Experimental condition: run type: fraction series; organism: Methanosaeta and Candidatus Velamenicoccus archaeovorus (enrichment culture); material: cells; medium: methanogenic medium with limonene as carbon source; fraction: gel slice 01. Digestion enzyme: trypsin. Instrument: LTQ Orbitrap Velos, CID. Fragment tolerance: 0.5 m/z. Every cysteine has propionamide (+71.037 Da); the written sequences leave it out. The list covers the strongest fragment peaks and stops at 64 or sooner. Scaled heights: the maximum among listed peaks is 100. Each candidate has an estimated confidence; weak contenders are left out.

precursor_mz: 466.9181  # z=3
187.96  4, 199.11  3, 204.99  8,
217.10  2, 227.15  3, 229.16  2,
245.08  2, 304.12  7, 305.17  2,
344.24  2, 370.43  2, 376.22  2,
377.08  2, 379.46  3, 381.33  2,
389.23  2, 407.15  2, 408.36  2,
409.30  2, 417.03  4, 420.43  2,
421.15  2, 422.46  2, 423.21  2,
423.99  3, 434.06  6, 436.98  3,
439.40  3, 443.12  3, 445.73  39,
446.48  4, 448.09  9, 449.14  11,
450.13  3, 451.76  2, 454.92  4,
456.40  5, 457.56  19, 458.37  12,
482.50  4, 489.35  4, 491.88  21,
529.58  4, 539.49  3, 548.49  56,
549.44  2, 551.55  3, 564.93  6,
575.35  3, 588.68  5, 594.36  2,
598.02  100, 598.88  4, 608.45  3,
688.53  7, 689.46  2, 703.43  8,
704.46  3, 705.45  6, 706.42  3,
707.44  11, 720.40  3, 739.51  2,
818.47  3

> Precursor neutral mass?
Using (m/z − 1.00728) × 3, the mass is 1397.732 Da.

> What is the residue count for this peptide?
14 residues long.

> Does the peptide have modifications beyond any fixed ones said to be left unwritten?
Yes, this peptide carries oxidation on M2.

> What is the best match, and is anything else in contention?
GM[Oxidation]VLAATGSITPHK [secure]

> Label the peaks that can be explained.
y3+: 381.33
y10++: 491.88
y11++: 548.49
y12++: 598.02
y13+++: 448.09
b2+: 204.99
b3+: 304.12